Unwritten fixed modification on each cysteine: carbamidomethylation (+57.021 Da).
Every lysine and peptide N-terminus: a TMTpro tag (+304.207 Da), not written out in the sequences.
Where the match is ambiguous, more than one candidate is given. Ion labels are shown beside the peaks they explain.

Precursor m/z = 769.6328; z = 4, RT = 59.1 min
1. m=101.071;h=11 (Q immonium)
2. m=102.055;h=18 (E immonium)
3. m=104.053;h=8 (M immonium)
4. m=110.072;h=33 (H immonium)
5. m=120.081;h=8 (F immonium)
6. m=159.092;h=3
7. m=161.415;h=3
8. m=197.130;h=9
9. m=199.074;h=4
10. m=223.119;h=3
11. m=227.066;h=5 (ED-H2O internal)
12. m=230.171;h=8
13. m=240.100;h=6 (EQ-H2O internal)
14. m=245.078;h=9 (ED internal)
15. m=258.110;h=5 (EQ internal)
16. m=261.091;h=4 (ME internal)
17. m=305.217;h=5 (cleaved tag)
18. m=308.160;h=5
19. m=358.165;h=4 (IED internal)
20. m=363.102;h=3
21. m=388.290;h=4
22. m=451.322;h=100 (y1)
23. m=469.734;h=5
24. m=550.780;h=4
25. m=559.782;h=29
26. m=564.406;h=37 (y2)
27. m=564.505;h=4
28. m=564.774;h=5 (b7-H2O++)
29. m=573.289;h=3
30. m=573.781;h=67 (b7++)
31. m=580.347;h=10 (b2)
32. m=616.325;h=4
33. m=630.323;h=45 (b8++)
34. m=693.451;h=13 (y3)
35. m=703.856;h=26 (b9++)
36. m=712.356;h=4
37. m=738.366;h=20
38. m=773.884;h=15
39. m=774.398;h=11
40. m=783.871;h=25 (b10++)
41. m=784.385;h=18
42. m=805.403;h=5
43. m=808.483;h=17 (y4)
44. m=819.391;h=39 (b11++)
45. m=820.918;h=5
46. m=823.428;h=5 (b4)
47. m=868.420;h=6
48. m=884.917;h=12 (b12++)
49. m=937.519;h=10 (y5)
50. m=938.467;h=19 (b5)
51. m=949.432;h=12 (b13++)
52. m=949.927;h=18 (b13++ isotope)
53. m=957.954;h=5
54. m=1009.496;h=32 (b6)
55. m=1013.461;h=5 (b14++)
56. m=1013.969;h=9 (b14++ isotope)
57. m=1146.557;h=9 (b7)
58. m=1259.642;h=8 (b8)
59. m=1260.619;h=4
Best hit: FQQDDAHIFCAMEQIEDEIK (99%)
Modified residues: only the fixed ones | Molecular formula: C122[13C]14H209N29[15N]4O43S2 | Calculated mass: 3074.4975 Da | Precursor error: +1.5 ppm | Species: Mus musculus | Neutral mass: 3074.502 Da | Residues whose order the peaks leave open: F1-Q2, Q3-D4

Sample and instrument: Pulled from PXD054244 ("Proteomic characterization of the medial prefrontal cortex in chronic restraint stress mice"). Derived from Mus musculus. Conditions of this sample: material: medial prefrontal cortex. The protein sample was treated with trypsin for digestion. The peptides were measured on Orbitrap Fusion Lumos.